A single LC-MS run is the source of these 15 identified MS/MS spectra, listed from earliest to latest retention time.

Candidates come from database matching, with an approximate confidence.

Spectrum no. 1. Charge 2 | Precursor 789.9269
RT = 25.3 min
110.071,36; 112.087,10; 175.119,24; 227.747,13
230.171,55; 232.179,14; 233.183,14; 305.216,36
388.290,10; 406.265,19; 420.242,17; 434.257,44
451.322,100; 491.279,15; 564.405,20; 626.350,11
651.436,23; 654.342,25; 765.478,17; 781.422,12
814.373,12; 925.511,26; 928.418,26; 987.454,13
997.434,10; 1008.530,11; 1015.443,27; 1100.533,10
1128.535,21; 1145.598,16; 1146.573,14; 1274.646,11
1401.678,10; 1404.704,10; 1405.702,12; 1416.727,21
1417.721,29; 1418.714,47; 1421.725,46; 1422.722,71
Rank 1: [TMTpro]-EGYC[Carbamidomethyl]NSLK[TMTpro]
Assignment confidence: 99%
Molecular formula: C56[13C]14H113N13[15N]4O21S
Calculated mass: 1577.8369 Da
Identified fragments:
ion	m/z
y1	451.322
y2	564.405
y3	651.436
y4	765.478
y5	925.511
y7	1145.598
b1	434.257
b2	491.279
b3	654.342
b4	814.373
b5	928.418
b6	1015.443
b7	1128.535
b6-H2O	997.434
a1	406.265
a3	626.350
a6	987.454
a7	1100.533
cleaved tag	305.216

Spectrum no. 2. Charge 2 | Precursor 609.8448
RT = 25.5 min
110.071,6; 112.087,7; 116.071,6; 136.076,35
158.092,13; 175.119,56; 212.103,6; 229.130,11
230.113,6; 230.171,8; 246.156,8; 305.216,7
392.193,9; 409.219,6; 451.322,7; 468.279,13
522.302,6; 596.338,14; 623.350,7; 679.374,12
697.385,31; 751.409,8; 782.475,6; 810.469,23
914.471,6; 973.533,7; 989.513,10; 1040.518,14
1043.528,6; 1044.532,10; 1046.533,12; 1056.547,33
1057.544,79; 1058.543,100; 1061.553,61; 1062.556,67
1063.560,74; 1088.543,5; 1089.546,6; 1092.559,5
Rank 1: [TMTpro]-YQTLYAR
Assignment confidence: 99%
Molecular formula: C50[13C]7H88N12[15N]2O15
Calculated mass: 1217.6729 Da
Identified fragments:
ion	m/z
y1	175.119
y2	246.156
y3	409.219
y4	522.302
y5	623.350
y6	751.409
b1	468.279
b2	596.338
b3	697.385
b4	810.469
b5	973.533
y1-NH3	158.092
y2-NH3	229.130
y3-NH3	392.193
b3-H2O	679.374
a4	782.475
R-NH3 immonium	112.087
Y immonium	136.076
cleaved tag	305.216

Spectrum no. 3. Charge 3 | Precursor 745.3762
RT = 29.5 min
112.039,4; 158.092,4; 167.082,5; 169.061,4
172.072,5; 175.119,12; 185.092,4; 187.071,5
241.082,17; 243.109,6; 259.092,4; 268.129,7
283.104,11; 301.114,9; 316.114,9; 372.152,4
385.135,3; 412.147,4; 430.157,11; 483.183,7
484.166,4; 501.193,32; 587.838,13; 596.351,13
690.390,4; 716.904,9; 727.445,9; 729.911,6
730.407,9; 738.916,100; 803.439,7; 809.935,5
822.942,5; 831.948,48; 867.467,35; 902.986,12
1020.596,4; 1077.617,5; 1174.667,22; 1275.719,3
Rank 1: [Acetyl]-SEGNAAGEPSTPGGPRPLLTGAR
Assignment confidence: 99%
Molecular formula: C93H152N30O34
Calculated mass: 2233.1087 Da
Identified fragments:
ion	m/z
y1	175.119
y7	727.445
y12 2+	596.351
y14 2+	690.390
y15 2+	738.916
y16 2+	803.439
y17 2+	831.948
y18 2+	867.467
y19 2+	902.986
b2	259.092
b3	316.114
b4	430.157
b5	501.193
y1-NH3	158.092
y10-NH3	1020.596
y11-NH3	1077.617
y12-NH3	1174.667
y12-NH3 2+	587.838
y13-NH3	1275.719
y15-H2O 2+	729.911
y15-NH3 2+	730.407
y17-H2O 2+	822.942
b2-H2O	241.082
b4-H2O	412.147
b5-H2O	483.183
b5-NH3	484.166
internal PS-H2O	167.082
internal EG-H2O	169.061
internal GN	172.072
internal PS	185.092
internal EG	187.071
internal GNA	243.109
internal EGN-H2O	283.104
internal EGN	301.114
internal EGNA	372.152

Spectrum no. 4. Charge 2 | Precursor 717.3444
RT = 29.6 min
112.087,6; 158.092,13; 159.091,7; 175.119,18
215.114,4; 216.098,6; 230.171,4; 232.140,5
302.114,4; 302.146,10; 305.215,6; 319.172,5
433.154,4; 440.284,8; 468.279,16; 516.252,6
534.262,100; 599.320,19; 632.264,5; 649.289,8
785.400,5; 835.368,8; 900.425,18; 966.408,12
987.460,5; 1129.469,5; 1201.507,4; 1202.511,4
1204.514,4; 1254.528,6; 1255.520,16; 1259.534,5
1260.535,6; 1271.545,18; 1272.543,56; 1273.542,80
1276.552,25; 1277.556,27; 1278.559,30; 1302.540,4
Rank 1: [TMTpro]-YMWDSQSGR
Assignment confidence: 99%
Molecular formula: C56[13C]7H93N15[15N]2O19S
Calculated mass: 1432.6730 Da
Identified fragments:
ion	m/z
y1	175.119
y2	232.140
y3	319.172
y5	534.262
y6	649.289
y7	835.368
y8	966.408
b1	468.279
b2	599.320
b3	785.400
b4	900.425
b5	987.460
y1-NH3	158.092
y2-NH3	215.114
y3-NH3	302.146
y5-H2O	516.252
y6-NH3	632.264
a1	440.284
internal SQ	216.098
internal WD	302.114
internal MWD	433.154
R-NH3 immonium	112.087
W immonium	159.091
cleaved tag	305.215

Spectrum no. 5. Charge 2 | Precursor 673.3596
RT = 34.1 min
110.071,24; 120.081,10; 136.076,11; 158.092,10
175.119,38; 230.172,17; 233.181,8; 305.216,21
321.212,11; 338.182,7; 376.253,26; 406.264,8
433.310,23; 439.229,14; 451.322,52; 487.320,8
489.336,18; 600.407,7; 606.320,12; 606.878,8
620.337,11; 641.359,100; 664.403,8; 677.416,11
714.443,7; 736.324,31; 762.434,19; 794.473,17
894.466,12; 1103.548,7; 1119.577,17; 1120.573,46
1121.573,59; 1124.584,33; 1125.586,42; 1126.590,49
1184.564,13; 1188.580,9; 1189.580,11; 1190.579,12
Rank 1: [TMTpro]-M[Oxidation]VLNETYR
Assignment confidence: 90%
Molecular formula: C52[13C]7H97N13[15N]2O18S
Calculated mass: 1344.7032 Da
Identified fragments:
ion	m/z
y1	175.119
y2	338.182
y3	439.229
y7	894.466
b3	664.403
y1-NH3	158.092
b2-CH4SO	487.320
b3-CH4SO	600.407
b4-CH4SO	714.443
precursor-CH4SO 2+	641.359
Y immonium	136.076
cleaved tag	305.216

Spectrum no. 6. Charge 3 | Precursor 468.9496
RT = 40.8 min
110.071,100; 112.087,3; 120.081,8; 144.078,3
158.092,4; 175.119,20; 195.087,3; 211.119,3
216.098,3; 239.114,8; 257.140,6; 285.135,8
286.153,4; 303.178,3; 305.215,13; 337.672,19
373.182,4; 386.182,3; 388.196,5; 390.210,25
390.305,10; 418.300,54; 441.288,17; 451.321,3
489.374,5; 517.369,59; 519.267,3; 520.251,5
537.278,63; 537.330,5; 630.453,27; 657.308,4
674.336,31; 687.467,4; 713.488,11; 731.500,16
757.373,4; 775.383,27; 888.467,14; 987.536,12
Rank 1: [TMTpro]-LVLTHFSQR
Assignment confidence: 99%
Molecular formula: C58[13C]7H106N16[15N]2O16
Calculated mass: 1403.8210 Da
Identified fragments:
ion	m/z
y1	175.119
y2	303.178
y3	390.210
y4	537.278
y5	674.336
y5 2+	337.672
y6	775.383
y6 2+	388.196
y7	888.467
y8	987.536
b1	418.300
b2	517.369
b3	630.453
b4	731.500
y1-NH3	158.092
y2-NH3	286.153
y3-NH3	373.182
y4-H2O	519.267
y4-NH3	520.251
y5-NH3	657.308
y6-H2O	757.373
b4-H2O	713.488
a1	390.305
a2	489.374
internal TH-CO	211.119
internal SQ	216.098
internal TH	239.114
internal HF-CO	257.140
internal HF	285.135
internal THF	386.182
H immonium	110.071
R-NH3 immonium	112.087
F immonium	120.081
cleaved tag	305.215

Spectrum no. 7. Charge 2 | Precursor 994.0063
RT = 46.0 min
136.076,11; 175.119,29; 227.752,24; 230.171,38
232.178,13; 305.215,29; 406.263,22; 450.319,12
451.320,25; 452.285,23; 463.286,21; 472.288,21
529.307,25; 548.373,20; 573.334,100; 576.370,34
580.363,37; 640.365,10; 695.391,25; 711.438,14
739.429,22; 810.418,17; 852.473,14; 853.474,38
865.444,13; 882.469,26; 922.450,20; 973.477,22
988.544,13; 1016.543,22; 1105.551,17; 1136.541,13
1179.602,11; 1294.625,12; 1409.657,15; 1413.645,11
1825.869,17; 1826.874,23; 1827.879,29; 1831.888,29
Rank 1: [TMTpro]-FSTYSQSPPDTPSLR
Assignment confidence: 90%
Molecular formula: C82[13C]7H136N20[15N]2O29
Calculated mass: 1986.0019 Da
Identified fragments:
ion	m/z
y1	175.119
y4	472.288
y5	573.334
y8	882.469
b1	452.285
b3	640.365
b7	1105.551
y8-NH3	865.444
Y immonium	136.076
cleaved tag	305.215

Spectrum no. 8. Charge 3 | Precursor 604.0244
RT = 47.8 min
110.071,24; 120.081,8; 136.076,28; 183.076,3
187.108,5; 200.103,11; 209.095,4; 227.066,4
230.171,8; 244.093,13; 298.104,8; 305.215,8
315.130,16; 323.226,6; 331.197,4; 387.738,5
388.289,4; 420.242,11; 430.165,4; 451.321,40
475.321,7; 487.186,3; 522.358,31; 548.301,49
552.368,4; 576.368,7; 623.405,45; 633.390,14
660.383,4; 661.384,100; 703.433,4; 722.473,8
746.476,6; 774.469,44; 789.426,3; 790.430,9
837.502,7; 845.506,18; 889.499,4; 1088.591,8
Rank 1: [TMTpro]-DQLIAQDVTAK[TMTpro]
Assignment confidence: 99%
Molecular formula: C67[13C]14H138N16[15N]4O25
Calculated mass: 1809.0493 Da
Identified fragments:
ion	m/z
y1	451.321
y2	522.358
y3	623.405
y4	722.473
y5	837.502
b1	420.242
b2	548.301
b3	661.384
b4	774.469
b5	845.506
b7	1088.591
a3	633.390
a4	746.476
internal AQ	200.103
internal QD	244.093
internal AQD	315.130
cleaved tag	305.215

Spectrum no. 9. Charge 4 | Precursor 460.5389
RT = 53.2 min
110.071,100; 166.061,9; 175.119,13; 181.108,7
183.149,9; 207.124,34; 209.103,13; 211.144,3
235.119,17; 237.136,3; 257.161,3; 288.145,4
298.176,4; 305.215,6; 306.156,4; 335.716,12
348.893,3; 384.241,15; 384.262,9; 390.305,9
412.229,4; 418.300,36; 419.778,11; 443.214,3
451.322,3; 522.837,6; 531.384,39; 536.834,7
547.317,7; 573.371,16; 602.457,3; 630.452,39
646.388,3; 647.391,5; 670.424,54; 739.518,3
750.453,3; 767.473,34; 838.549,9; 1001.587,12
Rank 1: [TMTpro]-ILVHAPHPPLSVVR
Assignment confidence: 99%
Molecular formula: C80[13C]7H144N22[15N]2O19
Calculated mass: 1838.1215 Da
Identified fragments:
ion	m/z
y1	175.119
y5	573.371
y6	670.424
y6 2+	335.716
y7	767.473
y7 2+	384.241
y9	1001.587
b1	418.300
b2	531.384
b3	630.452
b4 2+	384.262
b5	838.549
b5 2+	419.778
b7 2+	536.834
y2-NH3	257.161
y7-NH3	750.453
a1	390.305
a3	602.457
internal HA-CO	181.108
internal PL-CO	183.149
internal PH-CO	207.124
internal HA	209.103
internal PL	211.144
internal PH	235.119
internal VH	237.136
internal PLS	298.176
internal HAP	306.156
internal HAPH	443.214
H immonium	110.071
cleaved tag	305.215

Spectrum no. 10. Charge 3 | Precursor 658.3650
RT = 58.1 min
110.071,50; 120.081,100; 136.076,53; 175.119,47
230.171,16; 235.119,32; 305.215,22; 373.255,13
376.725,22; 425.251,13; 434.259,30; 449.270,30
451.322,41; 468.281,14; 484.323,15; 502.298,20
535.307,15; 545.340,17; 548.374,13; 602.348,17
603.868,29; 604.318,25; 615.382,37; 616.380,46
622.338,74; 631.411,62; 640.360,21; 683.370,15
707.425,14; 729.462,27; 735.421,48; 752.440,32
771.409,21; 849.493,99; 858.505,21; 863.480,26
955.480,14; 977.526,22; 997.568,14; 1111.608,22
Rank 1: [TMTpro]-ETSLQNFPHIEVVR
Assignment confidence: 99%
Molecular formula: C82[13C]7H142N22[15N]2O26
Calculated mass: 1972.0703 Da
Identified fragments:
ion	m/z
y1	175.119
y3	373.255
y4	502.298
y5	615.382
y6	752.440
y6 2+	376.725
y7	849.493
y7 2+	425.251
b1	434.259
b2	535.307
b3	622.338
b4	735.421
b5	863.480
b6	977.526
a4	707.425
internal PH	235.119
H immonium	110.071
F immonium	120.081
cleaved tag	305.215

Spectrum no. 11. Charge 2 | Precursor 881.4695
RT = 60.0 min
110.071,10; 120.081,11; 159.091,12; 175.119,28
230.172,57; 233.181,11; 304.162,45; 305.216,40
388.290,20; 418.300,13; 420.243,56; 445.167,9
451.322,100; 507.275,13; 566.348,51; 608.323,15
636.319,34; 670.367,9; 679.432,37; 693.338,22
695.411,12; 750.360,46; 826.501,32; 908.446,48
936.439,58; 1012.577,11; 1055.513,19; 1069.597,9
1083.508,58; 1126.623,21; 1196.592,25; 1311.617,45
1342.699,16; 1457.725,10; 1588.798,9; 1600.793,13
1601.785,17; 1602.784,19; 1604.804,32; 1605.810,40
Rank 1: [TMTpro]-DSEGGWFIDK[TMTpro]
Assignment confidence: 99%
Molecular formula: C68[13C]14H122N14[15N]4O24
Calculated mass: 1760.9230 Da
Identified fragments:
ion	m/z
y1	451.322
y2	566.348
y3	679.432
y4	826.501
y5	1012.577
y6	1069.597
y7	1126.623
y9	1342.699
b1	420.243
b2	507.275
b3	636.319
b4	693.338
b5	750.360
b6	936.439
b7	1083.508
b8	1196.592
b9	1311.617
a3	608.323
a6	908.446
a7	1055.513
F immonium	120.081
W immonium	159.091
cleaved tag	305.216

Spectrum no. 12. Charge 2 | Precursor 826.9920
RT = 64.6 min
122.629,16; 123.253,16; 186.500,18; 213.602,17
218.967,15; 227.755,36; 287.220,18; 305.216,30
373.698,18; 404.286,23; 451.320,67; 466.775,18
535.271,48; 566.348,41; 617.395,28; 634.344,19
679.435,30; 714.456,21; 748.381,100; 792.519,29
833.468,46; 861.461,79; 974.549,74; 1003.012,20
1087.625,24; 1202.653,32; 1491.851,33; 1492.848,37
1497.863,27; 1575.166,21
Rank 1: [TMTpro]-DDVNILLDK[TMTpro]
Assignment confidence: 99%
Molecular formula: C61[13C]14H127N13[15N]4O23
Calculated mass: 1651.9642 Da
Identified fragments:
ion	m/z
y1	451.320
y2	566.348
y3	679.435
y4	792.519
b2	535.271
b3	634.344
b4	748.381
b5	861.461
b6	974.549
b7	1087.625
b8	1202.653
a5	833.468
cleaved tag	305.216

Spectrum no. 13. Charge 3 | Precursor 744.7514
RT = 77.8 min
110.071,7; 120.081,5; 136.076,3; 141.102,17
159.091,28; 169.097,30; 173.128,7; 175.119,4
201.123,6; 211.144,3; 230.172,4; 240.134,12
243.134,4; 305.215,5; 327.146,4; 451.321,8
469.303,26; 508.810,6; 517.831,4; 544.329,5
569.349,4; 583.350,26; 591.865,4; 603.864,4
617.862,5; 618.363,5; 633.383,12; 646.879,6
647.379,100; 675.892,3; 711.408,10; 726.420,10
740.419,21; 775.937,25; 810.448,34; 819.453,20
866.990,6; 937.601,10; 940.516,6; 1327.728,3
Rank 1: [TMTpro]-K[TMTpro]AENQNESSQGK[TMTpro]
Assignment confidence: 90%
Molecular formula: C75[13C]21H161N21[15N]6O32
Calculated mass: 2231.2328 Da
Identified fragments:
ion	m/z
y1	451.321
b3	937.601
b3 2+	469.303
b6 2+	647.379
cleaved tag	305.215

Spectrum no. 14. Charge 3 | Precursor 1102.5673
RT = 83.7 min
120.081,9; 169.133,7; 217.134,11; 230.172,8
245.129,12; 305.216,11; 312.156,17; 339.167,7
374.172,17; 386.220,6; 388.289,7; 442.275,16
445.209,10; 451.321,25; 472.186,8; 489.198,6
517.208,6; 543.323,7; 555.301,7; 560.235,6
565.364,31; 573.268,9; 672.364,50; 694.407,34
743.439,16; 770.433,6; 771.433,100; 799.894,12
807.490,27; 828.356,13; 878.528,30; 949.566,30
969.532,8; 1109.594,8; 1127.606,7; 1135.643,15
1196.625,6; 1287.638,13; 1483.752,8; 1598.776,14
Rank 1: [TMTpro]-HTEVPTGTC[Carbamidomethyl]PVDPFEAQWAALENK[TMTpro]
Assignment confidence: 99%
Molecular formula: C135[13C]14H227N33[15N]4O45S
Calculated mass: 3304.6684 Da
Identified fragments:
ion	m/z
y1	451.321
y2	565.364
y3	694.407
y4	807.490
y5	878.528
y6	949.566
y7	1135.643
b1	442.275
b2	543.323
b3	672.364
b4	771.433
b4 2+	386.220
b6	969.532
b8	1127.606
b9	1287.638
b11	1483.752
b12	1598.776
b12 2+	799.894
b8-H2O	1109.594
b8-H2O 2+	555.301
a4	743.439
internal PF-CO	217.134
internal PF	245.129
internal PVD	312.156
internal PFE	374.172
internal PFEA	445.209
internal C[Carbamidomethyl]PVD	472.186
internal DPFE	489.198
internal PTGTC[Carbamidomethyl]	517.208
internal PFEAQ	573.268
F immonium	120.081
cleaved tag	305.216

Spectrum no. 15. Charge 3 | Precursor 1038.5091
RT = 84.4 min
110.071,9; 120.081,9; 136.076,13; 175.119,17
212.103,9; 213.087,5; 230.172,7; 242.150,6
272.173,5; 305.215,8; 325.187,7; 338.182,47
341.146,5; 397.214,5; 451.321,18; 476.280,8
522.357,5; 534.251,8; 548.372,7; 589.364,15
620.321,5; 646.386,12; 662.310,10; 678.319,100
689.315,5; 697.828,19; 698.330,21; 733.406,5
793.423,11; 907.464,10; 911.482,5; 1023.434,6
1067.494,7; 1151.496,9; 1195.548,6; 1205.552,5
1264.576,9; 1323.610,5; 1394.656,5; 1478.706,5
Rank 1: [TMTpro]-GNLGM[Oxidation]NC[Carbamidomethyl]QQALQTLIQETDPGADYR
Assignment confidence: 99%
Molecular formula: C123[13C]7H210N36[15N]2O46S2
Calculated mass: 3112.4878 Da
Identified fragments:
ion	m/z
y1	175.119
y2	338.182
y6	678.319
y9	1023.434
y10	1151.496
y11	1264.576
y13	1478.706
b2	476.280
b3	589.364
b4	646.386
b5	793.423
b6	907.464
b7	1067.494
b8	1195.548
b9	1323.610
b10	1394.656
internal DP	213.087
internal LQ	242.150
internal DPGA	341.146
Y immonium	136.076
cleaved tag	305.215

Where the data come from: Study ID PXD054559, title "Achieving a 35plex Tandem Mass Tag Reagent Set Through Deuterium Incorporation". The origin of the sample is Homo sapiens. Protease: trypsin. Fragmented by HCD.